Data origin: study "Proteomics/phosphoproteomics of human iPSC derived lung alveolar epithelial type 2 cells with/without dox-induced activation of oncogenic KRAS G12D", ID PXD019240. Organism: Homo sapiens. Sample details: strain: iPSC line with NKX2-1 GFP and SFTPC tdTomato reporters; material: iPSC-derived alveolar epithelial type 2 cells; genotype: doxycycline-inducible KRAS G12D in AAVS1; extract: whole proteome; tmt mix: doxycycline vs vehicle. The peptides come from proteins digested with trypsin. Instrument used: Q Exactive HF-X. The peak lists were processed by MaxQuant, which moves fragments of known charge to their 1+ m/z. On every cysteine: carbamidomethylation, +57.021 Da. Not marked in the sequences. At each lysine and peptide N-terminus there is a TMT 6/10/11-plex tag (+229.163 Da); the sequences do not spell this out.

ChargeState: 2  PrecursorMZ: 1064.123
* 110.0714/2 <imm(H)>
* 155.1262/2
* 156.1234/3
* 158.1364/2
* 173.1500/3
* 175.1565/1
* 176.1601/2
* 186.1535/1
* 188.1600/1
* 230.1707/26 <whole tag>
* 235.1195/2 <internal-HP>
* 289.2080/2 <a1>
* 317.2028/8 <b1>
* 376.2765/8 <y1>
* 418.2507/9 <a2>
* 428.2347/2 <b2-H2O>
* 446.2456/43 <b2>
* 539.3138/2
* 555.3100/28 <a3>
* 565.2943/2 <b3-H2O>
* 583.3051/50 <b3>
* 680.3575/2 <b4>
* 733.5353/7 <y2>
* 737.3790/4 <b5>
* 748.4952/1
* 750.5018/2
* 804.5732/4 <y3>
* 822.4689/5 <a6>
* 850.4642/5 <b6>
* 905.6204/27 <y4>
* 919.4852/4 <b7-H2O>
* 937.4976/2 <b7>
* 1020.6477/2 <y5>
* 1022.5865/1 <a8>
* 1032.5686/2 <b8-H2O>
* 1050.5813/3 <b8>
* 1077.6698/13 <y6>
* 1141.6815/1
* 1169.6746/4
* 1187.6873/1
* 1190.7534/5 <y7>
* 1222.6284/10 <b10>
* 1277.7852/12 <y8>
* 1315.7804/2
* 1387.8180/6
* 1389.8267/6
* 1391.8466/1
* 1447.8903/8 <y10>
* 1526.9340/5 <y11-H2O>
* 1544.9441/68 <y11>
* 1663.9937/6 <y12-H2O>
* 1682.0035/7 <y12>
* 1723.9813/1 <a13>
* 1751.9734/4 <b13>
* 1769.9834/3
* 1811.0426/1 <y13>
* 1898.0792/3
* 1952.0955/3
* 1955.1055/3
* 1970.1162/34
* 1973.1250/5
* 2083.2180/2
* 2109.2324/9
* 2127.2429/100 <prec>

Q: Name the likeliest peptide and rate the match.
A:
1) SEHPGLSIGDTAKK 99%